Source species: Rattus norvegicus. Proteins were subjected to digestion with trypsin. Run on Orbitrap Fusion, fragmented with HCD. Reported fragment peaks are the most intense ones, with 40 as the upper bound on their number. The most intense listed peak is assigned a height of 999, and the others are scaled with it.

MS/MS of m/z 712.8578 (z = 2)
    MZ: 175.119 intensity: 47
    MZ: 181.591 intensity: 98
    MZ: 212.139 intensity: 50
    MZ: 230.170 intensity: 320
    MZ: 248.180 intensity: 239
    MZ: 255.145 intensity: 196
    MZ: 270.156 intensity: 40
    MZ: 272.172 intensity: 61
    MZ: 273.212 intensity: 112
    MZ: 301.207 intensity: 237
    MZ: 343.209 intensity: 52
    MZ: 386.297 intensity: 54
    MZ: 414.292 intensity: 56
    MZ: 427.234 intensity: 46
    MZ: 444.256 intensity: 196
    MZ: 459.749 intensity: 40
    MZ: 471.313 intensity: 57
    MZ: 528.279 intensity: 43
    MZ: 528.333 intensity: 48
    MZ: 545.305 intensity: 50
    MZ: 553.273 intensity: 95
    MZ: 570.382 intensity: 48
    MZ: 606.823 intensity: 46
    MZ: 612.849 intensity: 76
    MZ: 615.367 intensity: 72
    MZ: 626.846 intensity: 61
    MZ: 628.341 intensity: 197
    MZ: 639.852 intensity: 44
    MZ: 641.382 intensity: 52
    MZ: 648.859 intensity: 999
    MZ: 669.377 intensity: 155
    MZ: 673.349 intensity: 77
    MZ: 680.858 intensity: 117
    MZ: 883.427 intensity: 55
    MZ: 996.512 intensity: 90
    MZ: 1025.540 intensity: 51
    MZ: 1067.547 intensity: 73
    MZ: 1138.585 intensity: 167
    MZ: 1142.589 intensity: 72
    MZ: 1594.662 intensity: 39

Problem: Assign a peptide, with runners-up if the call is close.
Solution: [TMT6plex]-ALGM[Oxidation]DM[Oxidation]TTAPR (99%)

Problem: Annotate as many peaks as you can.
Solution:
175.119  y1
230.170  whole tag
255.145  y2-NH3
272.172  y2
273.212  a1
301.207  b1
343.209  y3
386.297  a2
414.292  b2
427.234  y4-NH3
444.256  y4
471.313  b3
528.279  y5-NH3
545.305  y5
628.341  y6-CH4SO
669.377  b5-CH4SO
680.858  precursor-CH4SO++